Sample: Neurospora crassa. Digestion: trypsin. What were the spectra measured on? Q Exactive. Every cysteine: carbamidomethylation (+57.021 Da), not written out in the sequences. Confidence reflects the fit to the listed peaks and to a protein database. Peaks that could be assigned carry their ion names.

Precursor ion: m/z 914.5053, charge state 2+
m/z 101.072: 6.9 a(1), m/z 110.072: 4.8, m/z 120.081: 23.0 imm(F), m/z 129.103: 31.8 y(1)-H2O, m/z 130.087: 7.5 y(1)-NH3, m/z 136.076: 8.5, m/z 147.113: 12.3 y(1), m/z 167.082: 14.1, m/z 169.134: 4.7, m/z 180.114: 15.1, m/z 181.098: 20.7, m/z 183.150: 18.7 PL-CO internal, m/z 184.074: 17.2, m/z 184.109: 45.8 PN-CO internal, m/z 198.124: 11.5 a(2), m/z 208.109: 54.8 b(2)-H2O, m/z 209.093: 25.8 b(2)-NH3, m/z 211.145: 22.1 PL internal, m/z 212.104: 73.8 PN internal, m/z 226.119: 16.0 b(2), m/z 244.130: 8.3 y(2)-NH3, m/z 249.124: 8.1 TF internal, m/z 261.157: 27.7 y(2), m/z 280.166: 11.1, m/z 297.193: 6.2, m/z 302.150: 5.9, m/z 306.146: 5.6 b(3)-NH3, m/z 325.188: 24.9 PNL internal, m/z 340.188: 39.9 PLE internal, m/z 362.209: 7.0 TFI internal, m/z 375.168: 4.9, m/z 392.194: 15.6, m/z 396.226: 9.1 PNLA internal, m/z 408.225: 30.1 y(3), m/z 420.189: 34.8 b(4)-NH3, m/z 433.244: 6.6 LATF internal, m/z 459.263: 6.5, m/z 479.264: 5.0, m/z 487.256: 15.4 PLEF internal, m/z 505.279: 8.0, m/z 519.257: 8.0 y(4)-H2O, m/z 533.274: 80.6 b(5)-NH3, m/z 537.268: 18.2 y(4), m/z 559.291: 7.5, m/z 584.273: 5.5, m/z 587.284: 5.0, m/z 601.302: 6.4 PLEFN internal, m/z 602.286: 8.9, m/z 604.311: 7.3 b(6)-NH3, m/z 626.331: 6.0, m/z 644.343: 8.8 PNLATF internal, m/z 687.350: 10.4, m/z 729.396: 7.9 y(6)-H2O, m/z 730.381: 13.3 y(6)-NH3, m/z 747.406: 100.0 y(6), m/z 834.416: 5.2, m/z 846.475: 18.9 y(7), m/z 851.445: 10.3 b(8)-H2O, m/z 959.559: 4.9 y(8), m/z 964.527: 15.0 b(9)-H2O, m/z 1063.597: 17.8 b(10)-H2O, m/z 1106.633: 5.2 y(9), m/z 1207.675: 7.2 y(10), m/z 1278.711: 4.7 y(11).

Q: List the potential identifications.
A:
- QPPNLATFIVPLEFNK	99%

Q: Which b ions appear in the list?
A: b2.

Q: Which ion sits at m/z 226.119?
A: The signal at m/z 226.119 is annotated b(2): the first 2 residues (QP), charge 1+.

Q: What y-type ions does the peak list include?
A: y1, y2, y3, y4, y6, y7, y8, y9, y10 and y11.